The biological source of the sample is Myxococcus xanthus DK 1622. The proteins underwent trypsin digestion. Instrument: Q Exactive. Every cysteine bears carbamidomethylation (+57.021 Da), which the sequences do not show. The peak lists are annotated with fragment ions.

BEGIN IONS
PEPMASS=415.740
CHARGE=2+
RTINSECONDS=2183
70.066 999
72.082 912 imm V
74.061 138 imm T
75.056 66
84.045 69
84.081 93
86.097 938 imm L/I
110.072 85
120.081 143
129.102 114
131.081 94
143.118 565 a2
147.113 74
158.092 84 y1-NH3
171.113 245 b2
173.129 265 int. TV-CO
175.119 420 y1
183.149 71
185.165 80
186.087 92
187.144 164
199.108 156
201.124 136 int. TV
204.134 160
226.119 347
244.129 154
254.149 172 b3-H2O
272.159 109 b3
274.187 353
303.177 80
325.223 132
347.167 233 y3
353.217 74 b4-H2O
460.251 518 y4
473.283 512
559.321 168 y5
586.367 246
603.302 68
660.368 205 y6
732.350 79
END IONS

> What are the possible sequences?
GLTVLGDR
Estimated probability: 99%

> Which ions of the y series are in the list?
y1, y3, y4, y5 and y6.

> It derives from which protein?
3-hydroxyisobutyrate dehydrogenase family protein (MXAN_4748, Q1D363), residues 156 to 163.

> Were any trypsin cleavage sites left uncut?
None were missed.

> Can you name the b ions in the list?
b2 and b3.